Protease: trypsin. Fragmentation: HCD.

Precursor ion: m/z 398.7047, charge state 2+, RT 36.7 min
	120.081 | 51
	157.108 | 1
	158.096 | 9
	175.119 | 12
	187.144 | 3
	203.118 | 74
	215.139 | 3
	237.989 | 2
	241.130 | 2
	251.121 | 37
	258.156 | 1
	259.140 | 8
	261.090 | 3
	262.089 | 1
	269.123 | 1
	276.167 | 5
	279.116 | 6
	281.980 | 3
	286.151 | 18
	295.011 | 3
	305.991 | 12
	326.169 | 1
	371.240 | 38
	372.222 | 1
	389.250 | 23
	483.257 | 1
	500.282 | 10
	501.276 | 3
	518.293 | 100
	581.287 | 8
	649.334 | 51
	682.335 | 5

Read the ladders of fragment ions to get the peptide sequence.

The precursor at m/z 398.7047, charge 2+, has a neutral mass of 795.395 Da.

y ions read from the C-terminal end; the starting point is water plus a proton (19.018):
y1 175.119: +156.101 = R
y2 276.167: +101.048 = T
y3 389.250: +113.083 = L/I
y4 518.293: +129.043 = E
y5 649.334: +131.041 = M
From the final y ion to the whole peptide (MH+): 147.07 = F

Match = FMELTR, mass (calc.) = 795.395 Da. The ladders do not distinguish L from I.

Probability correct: 99%
Fragment assignments: imm(F) at 120.081 | y1-H2O at 157.108 | y1 at 175.119 | internal LT-CO at 187.144 | internal LT at 215.139 | a2 at 251.121 | y2-H2O at 258.156 | y2-NH3 at 259.140 | internal ME at 261.090 | y2 at 276.167 | b2 at 279.116 | y3-H2O at 371.240 | y3-NH3 at 372.222 | y3 at 389.250 | y4-H2O at 500.282 | y4 at 518.293 | y5 at 649.334